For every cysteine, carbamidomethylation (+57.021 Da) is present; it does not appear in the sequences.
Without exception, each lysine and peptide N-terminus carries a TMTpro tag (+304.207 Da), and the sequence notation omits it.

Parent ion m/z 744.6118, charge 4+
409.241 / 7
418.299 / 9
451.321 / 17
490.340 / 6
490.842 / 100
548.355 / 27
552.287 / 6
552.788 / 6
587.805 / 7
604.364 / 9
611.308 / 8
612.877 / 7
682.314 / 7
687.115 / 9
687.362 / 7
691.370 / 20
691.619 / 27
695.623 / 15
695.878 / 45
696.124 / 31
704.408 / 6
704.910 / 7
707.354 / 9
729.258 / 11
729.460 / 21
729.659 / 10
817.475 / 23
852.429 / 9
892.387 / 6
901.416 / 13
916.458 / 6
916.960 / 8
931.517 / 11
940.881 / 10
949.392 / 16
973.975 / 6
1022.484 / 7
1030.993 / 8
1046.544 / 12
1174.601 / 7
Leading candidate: LGENVNDGAS(ph)ENS(ph)EDPKK (prob. 0.99)
Chemical formula: C100[13C]21H200N26[15N]6O49P2
Precursor mass error: +1.2 ppm
Explained intensity: 51%
Residues whose order the peaks leave open: G2-E3, N4-V5, G8-A9, S10-S13, P16-K17
Fragment matches:
y3(2+) 490.842
y4(2+) 548.355
b5 817.475
y1 451.321
y9(2+) 901.416
b7 1046.544
b6 931.517
b1 418.299
y9-H3PO4(2+) 852.429
b3 604.364
y11-H3PO4(2+) isotope 916.960
y13-H3PO4(2+) 1030.993
y12(3+) 682.314
b9 1174.601
y5(2+) 612.877
y7-H3PO4(2+) isotope 704.910
y11-H3PO4(2+) 916.458
y12-H3PO4(2+) 973.975
y7-H3PO4(2+) 704.408

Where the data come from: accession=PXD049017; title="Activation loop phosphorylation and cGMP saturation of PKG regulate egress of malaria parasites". This sample is of Plasmodium falciparum 3D7 origin. Conditions of this sample: strain: 3D7; material: schizonts; treatment: compound 2 for 2 h then washout for 15 min; extract: phosphopeptides (SMOAC TiO2 and Fe-NTA), high pH reversed-phase fraction; tmt mix: PKG-GFP control, pkg T695A and pkg T695E lines (rapamycin treated), 3 biological x 2 technical replicates; fraction: 4. Cleavage enzyme: trypsin. Acquisition: CID on Orbitrap Eclipse.